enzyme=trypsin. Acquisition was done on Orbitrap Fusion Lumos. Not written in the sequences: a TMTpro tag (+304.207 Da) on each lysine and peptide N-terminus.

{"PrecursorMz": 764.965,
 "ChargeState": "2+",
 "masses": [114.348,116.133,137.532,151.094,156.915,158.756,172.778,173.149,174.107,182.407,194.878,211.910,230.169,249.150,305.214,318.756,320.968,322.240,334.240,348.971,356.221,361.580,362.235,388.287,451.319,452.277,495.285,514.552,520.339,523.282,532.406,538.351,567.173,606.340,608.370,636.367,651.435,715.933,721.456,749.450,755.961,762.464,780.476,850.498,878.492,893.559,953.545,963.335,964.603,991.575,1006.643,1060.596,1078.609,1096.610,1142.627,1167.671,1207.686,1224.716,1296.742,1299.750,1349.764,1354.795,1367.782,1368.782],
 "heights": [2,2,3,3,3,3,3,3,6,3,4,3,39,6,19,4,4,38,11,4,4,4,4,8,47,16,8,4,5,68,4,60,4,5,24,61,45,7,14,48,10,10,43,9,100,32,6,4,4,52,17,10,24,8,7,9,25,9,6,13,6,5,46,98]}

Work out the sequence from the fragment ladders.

The neutral mass is 1527.915 Da for the 2+ precursor at m/z 764.965.

Take water plus a proton (19.018) as the start and read the y series from the C-terminus:
y1 451.319: +432.301 = K(+304.21)
y2 538.351: +87.032 = S
y3 651.435: +113.084 = L/I
y4 780.476: +129.041 = E
y5 893.559: +113.083 = L/I
y6 1006.643: +113.084 = L/I
Gap between the last y ion and the whole peptide (MH+): 522.28 = maybe A + M(+15.99), or M + S, after taking off the terminal +304.21; order not shown

b ions in order from the N-terminus, measured from a proton (1.007):
b? 523.282: +522.275 = maybe A + M(+15.99), or M + S, after taking off the terminal +304.21; order not shown
b? 636.367: +113.085 = L/I
b? 749.450: +113.083 = L/I
b? 878.492: +129.042 = E
b? 991.575: +113.083 = L/I
b? 1078.609: +87.034 = S
What is left from the last b ion to MH+ less water: 432.30 = K(+304.21)

Result: [522.275 Da]LLELSK, incomplete where a mass is shown. Leu and Ile weigh the same, so both are written L.

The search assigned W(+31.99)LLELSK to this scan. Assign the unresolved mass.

(+304.21)-W(+31.99) accounts for the 522.275 gap (calc. 522.276).
The whole peptide comes to 1527.916 Da, against 1527.915 measured.

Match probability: 90%
Annotated peaks:
- b4, 878.492
- b1, 523.282
- b2, 636.367
- y2, 538.351
- b5, 991.575
- b3, 749.450
- y1, 451.319
- y3, 651.435
- y4, 780.476
- y5, 893.559
- a2, 608.370
- b6, 1078.609
- intact tag, 305.214
- y6, 1006.643
- a3, 721.456
- b6-H2O, 1060.596
- y4-H2O, 762.464
- p-H2O(2+), 755.961
- a4, 850.498
- a1, 495.285
- y2-H2O, 520.339